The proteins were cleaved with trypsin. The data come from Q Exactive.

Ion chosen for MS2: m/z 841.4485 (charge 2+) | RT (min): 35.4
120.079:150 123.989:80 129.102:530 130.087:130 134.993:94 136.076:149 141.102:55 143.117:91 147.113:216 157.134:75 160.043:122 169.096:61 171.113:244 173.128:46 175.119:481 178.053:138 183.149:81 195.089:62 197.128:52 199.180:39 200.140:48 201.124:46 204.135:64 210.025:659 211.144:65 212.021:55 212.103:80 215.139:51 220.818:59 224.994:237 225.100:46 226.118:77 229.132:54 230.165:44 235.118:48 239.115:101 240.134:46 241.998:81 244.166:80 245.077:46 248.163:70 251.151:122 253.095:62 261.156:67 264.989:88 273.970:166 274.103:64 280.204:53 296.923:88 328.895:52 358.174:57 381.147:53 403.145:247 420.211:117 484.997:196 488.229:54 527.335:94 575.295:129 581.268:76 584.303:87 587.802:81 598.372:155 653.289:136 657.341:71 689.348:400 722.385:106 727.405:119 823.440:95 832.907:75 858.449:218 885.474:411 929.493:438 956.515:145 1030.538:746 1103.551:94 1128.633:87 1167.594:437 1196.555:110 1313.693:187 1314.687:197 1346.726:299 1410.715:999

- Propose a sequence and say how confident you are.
  AVTPPIM[Oxidation]APVPATSGEK
Reliability: firm

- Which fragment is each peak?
  y1-H2O 129.102, y1-NH3 130.087, a2 143.117, y1 147.113, b2 171.113, a3 244.166, internal SGE 274.103, y4 420.211, y13++ 657.341, y7 689.348, y9 885.474, y10 956.515, y11 1103.551, y13 1313.693, y13 13C 1314.687, y14 1410.715

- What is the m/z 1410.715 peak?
  That peak, m/z 1410.715, is y14: the last 14 residues (PPIMAPVPATSGEK), charge 1+.

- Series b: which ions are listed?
  b2.